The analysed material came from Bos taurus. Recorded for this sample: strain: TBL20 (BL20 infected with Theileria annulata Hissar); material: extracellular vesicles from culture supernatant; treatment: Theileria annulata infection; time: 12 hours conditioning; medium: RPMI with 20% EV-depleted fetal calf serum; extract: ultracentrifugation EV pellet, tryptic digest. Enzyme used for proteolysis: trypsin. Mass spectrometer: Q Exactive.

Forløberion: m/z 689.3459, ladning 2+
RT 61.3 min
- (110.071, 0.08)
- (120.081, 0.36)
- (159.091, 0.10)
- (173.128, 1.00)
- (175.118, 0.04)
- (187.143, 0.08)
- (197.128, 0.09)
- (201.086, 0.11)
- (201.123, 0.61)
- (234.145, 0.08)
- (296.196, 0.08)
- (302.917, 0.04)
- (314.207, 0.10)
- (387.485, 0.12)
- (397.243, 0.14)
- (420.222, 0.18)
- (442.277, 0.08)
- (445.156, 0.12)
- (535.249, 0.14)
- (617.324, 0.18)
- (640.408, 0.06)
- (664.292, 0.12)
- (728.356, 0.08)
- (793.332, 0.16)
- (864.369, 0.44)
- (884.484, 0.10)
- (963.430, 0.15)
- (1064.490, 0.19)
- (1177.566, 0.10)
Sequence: SILTVAEEDWSK, 0.99
Calculated mass: 1376.6824 Da | Mass error: -3.7 ppm | Explained intensity: 74% | Cleavages seen: 9 of 11 | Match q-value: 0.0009 | Termini: one end was not made by the enzyme
Labelled peaks: 234.145: y2, 420.222: y3, 535.249: y4, 664.292: y5, 793.332: y6, 864.369: y7, 963.430: y8, 1064.490: y9, 1177.566: y10, 201.123: b2, 314.207: b3, 296.196: b3-18, 397.243: b4-18, 173.128: a2, 201.086: AE internal, 445.156: AEED internal, 159.091: imm W